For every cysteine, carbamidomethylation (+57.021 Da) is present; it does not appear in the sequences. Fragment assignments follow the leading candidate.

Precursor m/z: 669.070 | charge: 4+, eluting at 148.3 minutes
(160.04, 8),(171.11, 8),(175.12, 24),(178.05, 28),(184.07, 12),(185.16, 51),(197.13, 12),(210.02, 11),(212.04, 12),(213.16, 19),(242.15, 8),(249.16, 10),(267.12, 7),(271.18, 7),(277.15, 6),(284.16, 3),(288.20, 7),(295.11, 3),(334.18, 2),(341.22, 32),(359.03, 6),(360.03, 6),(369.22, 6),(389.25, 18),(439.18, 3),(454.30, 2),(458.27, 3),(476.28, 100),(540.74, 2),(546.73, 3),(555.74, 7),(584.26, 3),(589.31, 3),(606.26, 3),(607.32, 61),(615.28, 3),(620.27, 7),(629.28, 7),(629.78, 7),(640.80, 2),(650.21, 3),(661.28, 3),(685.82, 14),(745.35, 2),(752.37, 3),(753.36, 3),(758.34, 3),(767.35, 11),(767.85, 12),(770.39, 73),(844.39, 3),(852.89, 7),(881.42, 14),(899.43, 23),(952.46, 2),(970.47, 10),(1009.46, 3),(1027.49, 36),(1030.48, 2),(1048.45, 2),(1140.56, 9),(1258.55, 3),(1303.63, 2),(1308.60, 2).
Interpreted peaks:
- y1, 175.12
- y2, 288.20
- y3, 389.25
- y10, 1303.63
- y24^2, 1308.60
- b7, 584.26
- b9, 758.34
- b14^2, 629.28
- b15^2, 685.82
- b18^2, 899.43
- y2-NH3, 271.18
- b14-H2O^2, 620.27
- b14^2 M+1, 629.78
Peptide matches:
* GSSAGIQ[Ammonia-loss]SSSSTHSLRDRDWEGTLR (prob. 0.30)
* none of these (prob. 0.70)
Neutral mass: 2672.251 Da

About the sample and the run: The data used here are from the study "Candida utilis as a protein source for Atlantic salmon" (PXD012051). Species sampled: Salmo salar. The enzyme used for digestion was trypsin. Acquired on Q Exactive.